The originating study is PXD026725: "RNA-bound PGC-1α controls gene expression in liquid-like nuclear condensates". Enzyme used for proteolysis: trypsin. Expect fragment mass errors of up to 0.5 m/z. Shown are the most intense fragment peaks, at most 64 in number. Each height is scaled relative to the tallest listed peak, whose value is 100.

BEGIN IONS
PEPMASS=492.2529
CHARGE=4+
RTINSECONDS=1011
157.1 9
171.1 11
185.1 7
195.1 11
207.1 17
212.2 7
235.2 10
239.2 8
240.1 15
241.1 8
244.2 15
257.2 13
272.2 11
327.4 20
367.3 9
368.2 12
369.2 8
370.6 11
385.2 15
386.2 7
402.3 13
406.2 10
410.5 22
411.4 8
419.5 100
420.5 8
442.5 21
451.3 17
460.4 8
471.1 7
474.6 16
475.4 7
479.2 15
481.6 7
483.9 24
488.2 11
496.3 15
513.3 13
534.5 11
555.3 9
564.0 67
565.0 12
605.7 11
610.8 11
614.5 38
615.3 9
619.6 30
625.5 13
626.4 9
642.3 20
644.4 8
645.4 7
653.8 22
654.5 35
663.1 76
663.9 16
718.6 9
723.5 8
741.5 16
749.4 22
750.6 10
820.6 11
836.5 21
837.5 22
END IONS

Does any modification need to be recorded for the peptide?
Yes. The peptide carries the following: carbamidomethylation on C8.

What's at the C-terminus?
Arginine (R).

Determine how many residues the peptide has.
Residues: 16.

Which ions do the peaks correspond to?
y2 +PR at 272.2; y5^2 +PKR at 327.4; y7 +PS at 837.5; y7^2 at 419.5; y8^2 +E at 483.9; y9^2 +C[Carbamidomethyl] at 564.0; y10^2 +T at 614.5; y11^2 +P at 663.1; b2 +KQ at 257.2; b3 +Q at 385.2; b4 +Q at 513.3; b5 +E at 642.3; y1-H2O at 157.1; y6-NH3 at 723.5; b2-H2O at 239.2; b2-NH3 at 240.1; b3-H2O at 367.3; b4-NH3 at 496.3

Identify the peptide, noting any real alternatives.
KQQQEPTC[Carbamidomethyl]EPSPKRPR (99%)

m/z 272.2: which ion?
The peak at m/z 272.2 comes from y2, that is, the last 2 residues (PR), charge 1+.

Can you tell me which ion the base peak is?
m/z 419.5: y7^2, the last 7 residues (PSPKRPR), charge 2+.